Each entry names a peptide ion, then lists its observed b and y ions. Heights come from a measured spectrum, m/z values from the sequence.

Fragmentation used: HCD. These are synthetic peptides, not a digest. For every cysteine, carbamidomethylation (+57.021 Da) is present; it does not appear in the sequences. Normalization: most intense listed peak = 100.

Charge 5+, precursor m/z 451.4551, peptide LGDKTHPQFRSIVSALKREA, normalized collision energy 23
171.113 9 b2
252.150 3 y4 2+
286.140 3 b3
308.692 4 y5 2+
326.674 15 b6 2+
375.199 6 y3
375.201 6 b7 2+
387.727 4 y7 2+
414.235 2 b4
423.223 3 b11 3+
459.605 4 y12 3+
502.291 5 y13 3+
503.294 12 y4
522.951 6 b14 3+
534.642 100 y14 3+
537.319 5 y10 2+
580.329 12 y15 3+
614.011 11 y16 3+
634.331 4 b11 2+
652.341 18 b6
656.709 3 y17 3+
774.447 2 y7
783.923 4 b14 2+
819.442 4 b15 2+

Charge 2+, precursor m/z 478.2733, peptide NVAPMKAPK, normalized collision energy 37
147.113 17 y1
214.119 100 b2
244.166 50 y2
285.156 25 b3
315.203 30 y3
336.199 41 y6 2+
371.718 11 y7 2+
443.298 17 y4
574.338 15 y5
671.391 77 y6
712.381 4 b7
742.428 55 y7

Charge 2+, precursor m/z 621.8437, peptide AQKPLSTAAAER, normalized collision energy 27
175.119 2 y1
200.103 23 b2
304.162 1 y2
328.198 5 b3
375.199 1 y3
425.251 1 b4
446.236 1 y4
458.248 4 y9 2+
517.273 2 y5
522.296 36 y10 2+
538.335 2 b5
586.325 1 y11 2+
618.321 3 y6
625.367 1 b6
705.353 5 y7
818.437 3 y8
868.489 1 b9
915.489 100 y9
939.526 1 b10
1043.584 9 y10
1068.568 1 b11

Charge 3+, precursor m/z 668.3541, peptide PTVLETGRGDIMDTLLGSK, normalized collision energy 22
147.113 6 y1
199.108 44 b2
234.145 3 y2
291.166 5 y3
298.176 23 b3
411.260 17 b4
432.728 3 y8 2+
513.764 18 b10 2+
540.303 8 b5
570.306 18 b11 2+
618.382 9 y6
635.827 9 b12 2+
641.350 8 b6
653.345 9 y12 2+
681.856 18 y13 2+
693.340 9 b13 2+
732.380 33 y14 2+
733.409 15 y7
743.864 4 b14 2+
796.901 64 y15 2+
853.443 97 y16 2+
864.450 9 y8
902.977 100 y17 2+
953.501 51 y18 2+
977.534 6 y9

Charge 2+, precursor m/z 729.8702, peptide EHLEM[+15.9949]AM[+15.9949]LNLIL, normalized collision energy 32
245.186 34 y2
267.109 22 b2
364.158 24 b6 2+
380.193 19 b3
437.675 61 b7 2+
494.217 23 b8 2+
607.781 88 b10 2+
727.308 28 b6
874.343 76 b7
987.427 23 b8
1101.470 100 b9
1214.554 65 b10

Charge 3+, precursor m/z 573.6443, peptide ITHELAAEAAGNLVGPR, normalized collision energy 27
175.119 15 y1
215.139 17 b2
329.193 77 y3
428.262 90 y4
433.224 31 b8 2+
468.743 48 b9 2+
481.241 14 b4
504.261 9 b10 2+
532.772 9 b11 2+
541.346 14 y5
589.794 9 b12 2+
655.389 26 y6
665.362 25 b6
712.410 100 y7
736.399 43 b7
783.447 48 y8
854.484 20 y9
865.441 44 b8
936.479 42 b9

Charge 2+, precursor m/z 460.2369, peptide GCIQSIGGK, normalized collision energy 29
147.113 12 y1
204.134 12 y2
218.059 91 b2
261.156 34 y3
331.143 12 b3
351.711 9 y7 2+
374.240 11 y4
431.726 11 y8 2+
461.272 46 y5
546.234 5 b5
589.330 69 y6
702.414 100 y7

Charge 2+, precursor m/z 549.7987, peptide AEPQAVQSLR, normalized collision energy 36
175.119 51 y1
375.235 18 y3
449.759 63 y8 2+
503.294 24 y4
602.362 32 y5
673.399 100 y6
801.458 52 y7
898.510 54 y8

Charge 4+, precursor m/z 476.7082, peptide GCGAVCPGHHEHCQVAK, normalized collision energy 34
147.113 13 y1
218.059 23 b2
218.150 9 y2
317.218 10 y3
433.872 14 y11 3+
487.215 8 y12 3+
573.267 18 y9 2+
601.778 12 y10 2+
605.308 9 y5
650.304 100 y11 2+
730.320 33 y12 2+
742.366 9 y6

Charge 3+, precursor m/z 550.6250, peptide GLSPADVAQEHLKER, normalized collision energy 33
171.113 44 b2
175.119 16 y1
258.145 21 b3
304.162 10 y2
341.703 10 y5 2+
355.198 9 b4
406.225 2 y6 2+
426.235 4 b5
432.257 18 y3
470.254 9 y7 2+
505.773 46 y8 2+
541.262 2 b6
545.341 19 y4
555.307 47 y9 2+
612.820 80 y10 2+
640.330 2 b7
648.339 100 y11 2+
682.399 29 y5
696.865 81 y12 2+
740.381 39 y13 2+
811.442 24 y6
939.501 24 y7
1010.538 35 y8
1109.606 9 y9
1224.633 8 y10
1295.670 5 y11

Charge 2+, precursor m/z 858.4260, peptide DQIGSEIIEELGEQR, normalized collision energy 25
175.119 6 y1
244.093 100 b2
303.178 14 y2
357.177 26 b3
414.198 12 b4
432.220 10 y3
489.242 49 y4
501.230 7 b5
602.326 20 y5
630.273 15 b6
680.341 1 y12 2+
731.368 24 y6
736.883 25 y13 2+
743.357 23 b7
800.912 1 y14 2+
856.441 11 b8
860.411 49 y7
973.495 53 y8
985.484 5 b9
1086.579 24 y9
1114.526 6 b10
1215.622 11 y10
1227.610 4 b11
1284.632 2 b12
1302.654 8 y11
1359.675 24 y12
1472.759 2 y13

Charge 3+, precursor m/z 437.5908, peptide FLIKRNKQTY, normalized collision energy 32
182.081 68 y1
261.160 20 b2
283.129 22 y2
411.187 4 y3
469.264 25 y7 2+
514.822 6 b8 2+
525.806 100 y8 2+
565.346 7 b9 2+
582.348 63 y9 2+
653.325 4 y5
809.426 11 y6
937.521 12 y7